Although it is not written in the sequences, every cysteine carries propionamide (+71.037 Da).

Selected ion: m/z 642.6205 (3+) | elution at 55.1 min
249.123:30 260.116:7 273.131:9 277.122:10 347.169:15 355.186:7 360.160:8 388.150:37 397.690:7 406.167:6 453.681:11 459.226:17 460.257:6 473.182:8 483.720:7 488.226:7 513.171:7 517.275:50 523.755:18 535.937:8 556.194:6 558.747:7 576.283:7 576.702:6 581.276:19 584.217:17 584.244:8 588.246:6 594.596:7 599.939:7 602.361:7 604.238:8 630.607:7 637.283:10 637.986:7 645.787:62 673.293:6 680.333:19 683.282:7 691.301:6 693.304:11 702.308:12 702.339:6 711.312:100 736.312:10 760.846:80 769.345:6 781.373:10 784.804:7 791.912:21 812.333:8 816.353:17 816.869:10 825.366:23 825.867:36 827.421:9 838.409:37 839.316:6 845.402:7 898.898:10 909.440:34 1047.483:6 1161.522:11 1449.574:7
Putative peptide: EFEVMEDHAGTYGLGDR (confidence 99%)
Calculated mass: 1924.8261 Da
Precursor mass error: +7.0 ppm
Share of listed intensity explained: 67%
Bonds covered: 14 of 16
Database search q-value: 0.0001
Source protein: Microtubule-associated protein tau (MAPT, P10636)
Taxon: Homo sapiens
Observed mass: 1924.840 Da
Order taken from the database: G15-R17
Matched peaks: 347.169 (y3) | 460.257 (y4) | 517.275 (y5) | 680.333 (y6) | 781.373 (y7) | 838.409 (y8) | 909.440 (y9) | 523.755 (y10 2+) | 1161.522 (y11) | 581.276 (y11 2+) | 645.787 (y12 2+) | 711.312 (y13 2+) | 760.846 (y14 2+) | 825.366 (y15 2+) | 898.898 (y16 2+) | 277.122 (b2) | 406.167 (b3) | 637.283 (y12-NH3 2+) | 702.308 (y13-H2O 2+) | 816.353 (y15-H2O 2+) | 388.150 (b3-H2O) | 249.123 (a2) | 360.160 (internal EVM) | 825.867 (y15 2+ 13C)

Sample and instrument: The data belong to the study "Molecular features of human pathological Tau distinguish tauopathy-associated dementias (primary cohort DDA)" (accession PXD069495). Material from Homo sapiens was analysed. Sample conditions: material: cerebral cortex; clinical group: Alzheimer disease; extract: sarkosyl-insoluble fraction. Digestion: trypsin. Measured on timsTOF Pro.